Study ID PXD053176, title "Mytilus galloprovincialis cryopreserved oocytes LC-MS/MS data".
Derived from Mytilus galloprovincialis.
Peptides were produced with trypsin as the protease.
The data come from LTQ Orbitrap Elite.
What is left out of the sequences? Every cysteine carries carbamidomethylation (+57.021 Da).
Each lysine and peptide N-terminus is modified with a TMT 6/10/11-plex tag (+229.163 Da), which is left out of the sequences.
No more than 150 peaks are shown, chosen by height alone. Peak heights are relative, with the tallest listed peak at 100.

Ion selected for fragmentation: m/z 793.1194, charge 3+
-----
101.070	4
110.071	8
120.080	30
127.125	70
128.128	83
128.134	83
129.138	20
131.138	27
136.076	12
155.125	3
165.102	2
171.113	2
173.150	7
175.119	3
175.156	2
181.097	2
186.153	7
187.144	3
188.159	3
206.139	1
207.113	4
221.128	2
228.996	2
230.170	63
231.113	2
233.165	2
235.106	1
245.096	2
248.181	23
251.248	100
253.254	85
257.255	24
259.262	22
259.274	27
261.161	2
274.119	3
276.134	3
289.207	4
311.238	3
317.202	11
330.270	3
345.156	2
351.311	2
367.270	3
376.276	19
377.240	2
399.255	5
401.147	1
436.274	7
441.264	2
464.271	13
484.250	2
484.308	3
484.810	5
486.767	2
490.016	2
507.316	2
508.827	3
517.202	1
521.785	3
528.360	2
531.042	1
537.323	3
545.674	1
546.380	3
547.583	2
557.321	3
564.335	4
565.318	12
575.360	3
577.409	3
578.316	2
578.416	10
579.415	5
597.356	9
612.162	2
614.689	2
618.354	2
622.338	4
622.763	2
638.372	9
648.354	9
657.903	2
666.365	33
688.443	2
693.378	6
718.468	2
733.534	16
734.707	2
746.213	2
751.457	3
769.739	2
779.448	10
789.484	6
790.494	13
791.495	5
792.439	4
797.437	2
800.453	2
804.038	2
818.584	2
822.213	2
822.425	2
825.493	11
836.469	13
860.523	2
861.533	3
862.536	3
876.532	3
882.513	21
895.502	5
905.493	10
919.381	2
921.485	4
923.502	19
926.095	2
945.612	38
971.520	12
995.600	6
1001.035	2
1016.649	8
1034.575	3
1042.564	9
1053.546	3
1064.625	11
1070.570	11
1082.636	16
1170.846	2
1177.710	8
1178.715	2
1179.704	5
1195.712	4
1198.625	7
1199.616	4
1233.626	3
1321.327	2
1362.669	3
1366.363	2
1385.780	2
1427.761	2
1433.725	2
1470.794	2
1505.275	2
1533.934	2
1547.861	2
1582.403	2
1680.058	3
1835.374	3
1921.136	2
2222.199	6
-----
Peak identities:
reporter ion	128.134
reporter ion	128.128
reporter ion	127.125
whole tag	230.170
y4	945.612
b4	666.365
imm F	120.080
reporter ion	131.138
reporter ion	129.138
b7	923.502
y1	376.276
y2	733.534
b6	836.469
b2	464.271
imm Y	136.076
b3	565.318
b1	317.202
b8	1070.570
b5	779.448
b7-H2O	905.493
b4-H2O	648.354
a4	638.372
y5	1016.649
b9	1198.625
a2	436.274
a7	895.502
y6	1179.704
imm Q	101.070
a1	289.207
a3	537.323
y2++	367.270
a5	751.457
y5++	508.827
Rank 1: SFTTIGSFQYAPDKK [0.99]
Modifications: only the fixed ones
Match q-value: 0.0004
Species: Mytilus galloprovincialis
Precursor neutral mass: 2376.336 Da
Order not fixed by the main ion series: P12-D13